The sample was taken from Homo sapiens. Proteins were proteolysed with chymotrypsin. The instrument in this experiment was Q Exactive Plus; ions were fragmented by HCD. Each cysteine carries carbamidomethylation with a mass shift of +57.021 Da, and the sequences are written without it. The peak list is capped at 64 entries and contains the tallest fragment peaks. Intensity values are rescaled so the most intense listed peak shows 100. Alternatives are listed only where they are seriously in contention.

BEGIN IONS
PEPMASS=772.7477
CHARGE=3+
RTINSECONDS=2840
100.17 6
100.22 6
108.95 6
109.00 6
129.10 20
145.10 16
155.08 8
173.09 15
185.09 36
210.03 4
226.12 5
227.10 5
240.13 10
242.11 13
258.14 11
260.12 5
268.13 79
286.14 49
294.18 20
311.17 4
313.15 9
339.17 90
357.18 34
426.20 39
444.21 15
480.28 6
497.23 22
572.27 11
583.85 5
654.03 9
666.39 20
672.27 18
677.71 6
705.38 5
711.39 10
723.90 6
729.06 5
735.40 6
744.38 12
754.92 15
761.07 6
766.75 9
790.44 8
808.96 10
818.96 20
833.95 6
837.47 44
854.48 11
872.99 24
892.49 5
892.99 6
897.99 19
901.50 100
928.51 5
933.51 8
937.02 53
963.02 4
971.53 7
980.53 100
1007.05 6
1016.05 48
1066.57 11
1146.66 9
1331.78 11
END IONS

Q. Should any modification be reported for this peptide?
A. Yes, this peptide has acetylation on the N-terminus.

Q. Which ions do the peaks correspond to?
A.
* 145.10 = AT-CO internal
* 155.08 = AT-H2O internal
* 173.09 = AT internal
* 185.09 = b2
* 242.11 = TAS-H2O internal
* 258.14 = a3
* 260.12 = TAS internal
* 268.13 = b3-H2O
* 286.14 = b3
* 294.18 = y2
* 339.17 = b4-H2O
* 357.18 = b4
* 426.20 = b5-H2O
* 444.21 = b5
* 480.28 = y4
* 497.23 = b6-H2O
* 572.27 = b7
* 666.39 = y12 2+
* 677.71 = y21 3+
* 711.39 = y22 3+
* 723.90 = y13 2+
* 766.75 = precursor-H2O 3+
* 808.96 = y15 2+
* 837.47 = y16 2+
* 872.99 = y17 2+
* 892.49 = y18-H2O 2+
* 892.99 = y18-NH3 2+
* 901.50 = y18 2+
* 928.51 = y19-NH3 2+
* 937.02 = y19 2+
* 971.53 = y20-H2O 2+
* 980.53 = y20 2+
* 1007.05 = y21-H2O 2+
* 1016.05 = y21 2+
* 1066.57 = y22 2+
* 1146.66 = y10
* 1331.78 = y12

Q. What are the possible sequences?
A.
1) [Acetyl]-AATASAGAGGIDGKPRTSPKSVKF | almost certain, 99%